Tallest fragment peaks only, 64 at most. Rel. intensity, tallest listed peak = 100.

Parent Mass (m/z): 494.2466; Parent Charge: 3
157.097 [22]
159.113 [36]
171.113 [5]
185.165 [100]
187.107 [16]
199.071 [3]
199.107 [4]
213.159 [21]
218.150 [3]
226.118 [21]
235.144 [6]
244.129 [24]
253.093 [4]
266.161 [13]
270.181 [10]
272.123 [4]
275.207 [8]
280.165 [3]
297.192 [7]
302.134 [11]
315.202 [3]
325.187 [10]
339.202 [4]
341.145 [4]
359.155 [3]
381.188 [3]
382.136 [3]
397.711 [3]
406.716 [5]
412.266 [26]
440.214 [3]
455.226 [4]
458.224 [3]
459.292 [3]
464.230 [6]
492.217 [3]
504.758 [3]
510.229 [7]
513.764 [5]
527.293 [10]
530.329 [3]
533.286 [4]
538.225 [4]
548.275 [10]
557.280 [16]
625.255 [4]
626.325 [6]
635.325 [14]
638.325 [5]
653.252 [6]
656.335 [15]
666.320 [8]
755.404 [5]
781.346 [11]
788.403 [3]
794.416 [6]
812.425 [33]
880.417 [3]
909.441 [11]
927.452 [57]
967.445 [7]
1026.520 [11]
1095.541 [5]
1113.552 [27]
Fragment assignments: 159.11: y3++ | 218.15: y2+ | 235.14: a2+ | 459.29: y5+ | 530.33: y6+
Best candidate: VYDTAGDAGTAAAVAK, fairly confident
Elemental formula: C63H101N17O24 | Monoisotopic mass: 1479.7205 Da | Precursor error: -1.7 ppm | Bonds covered: 4 of 15 | Protein: Leucine-binding protein domain-containing protein (SPO0398, Q5LWE4) | Observed mass: 1479.718 Da | Residues the ladder does not order: V1-T10, A15-K16
Likely also present: VIGVSVDGVEDHKK (3+, m/z 494.60): 213.16: b2+ | 270.18: b3+ | 275.21: y2+ | 412.27: y3+ | 527.29: y4+ | 656.34: y5+ | 755.40: y6+ | 812.43: y7+ | 927.45: y8+ | 1026.52: y9+ | 1113.55: y10+

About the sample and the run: Species listed for the study: Alteromonas macleodii and Ruegeria pomeroyi DSS-3. Proteolytic enzyme: trypsin. Acquired on Orbitrap Fusion.